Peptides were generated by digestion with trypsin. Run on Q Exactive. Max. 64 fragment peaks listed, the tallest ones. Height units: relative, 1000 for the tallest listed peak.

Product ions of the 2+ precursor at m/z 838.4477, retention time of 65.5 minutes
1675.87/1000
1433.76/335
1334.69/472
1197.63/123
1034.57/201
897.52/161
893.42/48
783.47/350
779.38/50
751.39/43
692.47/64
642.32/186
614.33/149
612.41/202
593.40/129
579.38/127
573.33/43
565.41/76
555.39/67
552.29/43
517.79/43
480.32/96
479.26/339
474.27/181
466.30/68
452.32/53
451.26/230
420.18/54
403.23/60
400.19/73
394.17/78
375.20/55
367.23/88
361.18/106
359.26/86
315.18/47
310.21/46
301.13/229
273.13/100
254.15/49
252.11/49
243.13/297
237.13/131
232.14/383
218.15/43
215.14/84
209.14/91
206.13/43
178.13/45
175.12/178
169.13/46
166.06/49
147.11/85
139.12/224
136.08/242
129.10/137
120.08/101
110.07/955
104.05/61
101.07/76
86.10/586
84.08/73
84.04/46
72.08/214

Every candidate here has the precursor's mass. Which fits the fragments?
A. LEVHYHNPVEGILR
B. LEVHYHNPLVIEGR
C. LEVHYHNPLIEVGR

Option B.

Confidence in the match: confident
Peak assignments: [(72.08, "immonium V"), (84.04, "immonium E-H2O"), (86.10, "immonium L/I"), (110.07, "immonium H"), (136.08, "immonium Y"), (175.12, "y1"), (209.14, "internal VH-CO"), (215.14, "a2"), (232.14, "y2"), (237.13, "internal VH"), (243.13, "b2"), (252.11, "internal HN"), (273.13, "internal HY-CO"), (301.13, "internal HY"), (310.21, "internal PLV"), (361.18, "y3"), (400.19, "internal VHY"), (451.26, "a4"), (474.27, "y4"), (479.26, "b4"), (517.79, "y9++"), (552.29, "b9++"), (573.33, "y5"), (614.33, "a5"), (642.32, "b5"), (751.39, "b13++"), (779.38, "b6"), (783.47, "y7"), (893.42, "b7"), (897.52, "y8"), (1034.57, "y9"), (1197.63, "y10"), (1334.69, "y11"), (1433.76, "y12")]